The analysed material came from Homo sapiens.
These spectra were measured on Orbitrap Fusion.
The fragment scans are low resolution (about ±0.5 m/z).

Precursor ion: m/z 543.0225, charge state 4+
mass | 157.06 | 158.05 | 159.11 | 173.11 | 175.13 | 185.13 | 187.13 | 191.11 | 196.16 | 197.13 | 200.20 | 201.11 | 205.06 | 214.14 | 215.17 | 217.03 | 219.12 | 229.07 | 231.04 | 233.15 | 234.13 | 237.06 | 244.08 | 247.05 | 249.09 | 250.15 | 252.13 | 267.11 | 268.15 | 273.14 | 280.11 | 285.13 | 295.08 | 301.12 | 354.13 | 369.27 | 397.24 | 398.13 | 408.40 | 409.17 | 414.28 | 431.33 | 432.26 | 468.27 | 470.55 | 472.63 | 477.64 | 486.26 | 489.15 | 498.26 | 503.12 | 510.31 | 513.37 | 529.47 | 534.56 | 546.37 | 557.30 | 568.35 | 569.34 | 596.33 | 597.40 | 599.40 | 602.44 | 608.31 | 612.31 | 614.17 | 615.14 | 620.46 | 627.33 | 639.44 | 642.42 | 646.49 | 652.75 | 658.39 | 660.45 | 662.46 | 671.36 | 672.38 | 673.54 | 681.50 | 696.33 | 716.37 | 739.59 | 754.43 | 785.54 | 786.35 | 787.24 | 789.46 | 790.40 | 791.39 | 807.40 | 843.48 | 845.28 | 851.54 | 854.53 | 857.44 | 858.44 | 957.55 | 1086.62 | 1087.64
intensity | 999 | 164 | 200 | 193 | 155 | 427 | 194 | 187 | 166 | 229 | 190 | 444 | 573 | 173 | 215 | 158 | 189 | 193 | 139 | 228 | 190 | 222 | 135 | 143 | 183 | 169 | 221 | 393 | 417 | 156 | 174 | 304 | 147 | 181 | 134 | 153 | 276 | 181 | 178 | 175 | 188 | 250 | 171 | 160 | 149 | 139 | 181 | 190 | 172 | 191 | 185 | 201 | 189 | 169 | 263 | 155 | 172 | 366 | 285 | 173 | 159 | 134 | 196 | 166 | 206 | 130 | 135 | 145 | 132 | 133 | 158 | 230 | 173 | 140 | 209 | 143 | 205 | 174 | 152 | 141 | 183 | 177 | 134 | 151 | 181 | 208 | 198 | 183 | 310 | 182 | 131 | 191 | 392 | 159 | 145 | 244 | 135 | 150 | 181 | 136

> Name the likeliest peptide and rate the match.
TMDDK(+8.01)TVFHEEFIHYLK(+8.01)
Certainty: 0.99
Lower-ranked matches: none close

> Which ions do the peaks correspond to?
205.06 [a_2] | 268.15 [y_2] | 568.35 [y_4] | 285.13 [y_4^2] | 431.33 [y_3] | 233.15 [b_2] | 612.31 [y_9^2] | 671.36 [b_11^2] | 1086.62 [y_8] | 957.55 [y_7] | 681.50 [y_5] | 1087.64 [y_8 isotope] | 599.40 [b_5]

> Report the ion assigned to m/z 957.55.
The peak at m/z 957.55 comes from y_7, that is, the last 7 residues (EFIHYLK), charge 1+.